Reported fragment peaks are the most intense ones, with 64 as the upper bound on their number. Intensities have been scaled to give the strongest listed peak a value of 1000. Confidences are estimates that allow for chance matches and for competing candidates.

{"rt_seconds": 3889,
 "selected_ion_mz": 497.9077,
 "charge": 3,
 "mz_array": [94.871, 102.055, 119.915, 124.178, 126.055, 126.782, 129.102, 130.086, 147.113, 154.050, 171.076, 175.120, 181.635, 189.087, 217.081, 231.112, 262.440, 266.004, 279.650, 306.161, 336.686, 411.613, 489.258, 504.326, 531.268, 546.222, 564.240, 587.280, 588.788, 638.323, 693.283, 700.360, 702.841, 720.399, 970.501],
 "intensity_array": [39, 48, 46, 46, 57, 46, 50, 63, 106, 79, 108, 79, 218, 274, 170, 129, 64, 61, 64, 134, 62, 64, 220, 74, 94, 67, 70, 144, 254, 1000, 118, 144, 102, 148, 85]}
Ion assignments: 102.055 imm E; 175.120 y1; 189.087 a2; 217.081 b2; 306.161 y2; 531.268 y8++; 564.240 y4; 587.280 b5; 588.788 y9++; 638.323 y10++; 693.283 y5; 700.360 b6; 702.841 y11++
Likeliest peptide: SEVDRLVEEEMR
Certainty: 99%
Modifications: none
Formula: C60H102N18O24S
Calculated mass: 1490.7035 Da
Error: -1.5 ppm
Share of listed intensity explained: 58%
Bond coverage: 10 of 11
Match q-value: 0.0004
Neutral mass: 1490.701 Da
Order taken from the database: none

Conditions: Origin (species): Arabidopsis thaliana. The sample: genotype: DCS3 overexpression (HA tag); treatment: immunoprecipitation bait DCS3 (HA tag). Digestion enzyme: trypsin. The fragmentation method was HCD, and the measurements were made on Orbitrap Fusion.